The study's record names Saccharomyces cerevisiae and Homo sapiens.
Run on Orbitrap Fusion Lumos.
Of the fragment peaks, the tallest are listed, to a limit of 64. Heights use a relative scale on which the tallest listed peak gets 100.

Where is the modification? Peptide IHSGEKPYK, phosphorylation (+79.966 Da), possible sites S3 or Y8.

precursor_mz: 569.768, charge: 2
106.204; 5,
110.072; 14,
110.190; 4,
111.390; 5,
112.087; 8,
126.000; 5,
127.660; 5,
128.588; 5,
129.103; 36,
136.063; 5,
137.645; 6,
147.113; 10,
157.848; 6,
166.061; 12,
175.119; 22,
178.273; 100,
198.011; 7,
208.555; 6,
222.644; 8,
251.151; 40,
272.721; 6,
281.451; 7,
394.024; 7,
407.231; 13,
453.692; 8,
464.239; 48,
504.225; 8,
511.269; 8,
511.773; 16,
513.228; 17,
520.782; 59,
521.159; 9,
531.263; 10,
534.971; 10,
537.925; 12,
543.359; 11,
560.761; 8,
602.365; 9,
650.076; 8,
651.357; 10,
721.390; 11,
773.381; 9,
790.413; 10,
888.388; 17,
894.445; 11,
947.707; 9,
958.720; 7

The residue carrying it is S3: IHS[Phospho]GEKPYK. Placement on S3 fits y3 at 407.231 and y6 at 721.390; placement on Y8 does not.

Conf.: 99%
Assignments: Imm-H 110.072; y1-H2O 129.103; y1 147.113; b2 251.151; y3 407.231; y8-H3PO4^2 464.239; y8-H2O^2 504.225; y8^2 513.228; precursor-H3PO4^2 520.782; precursor-H2O^2 560.761; y6 721.390; y7-H3PO4 790.413; y7 888.388; b8-H3PO4 894.445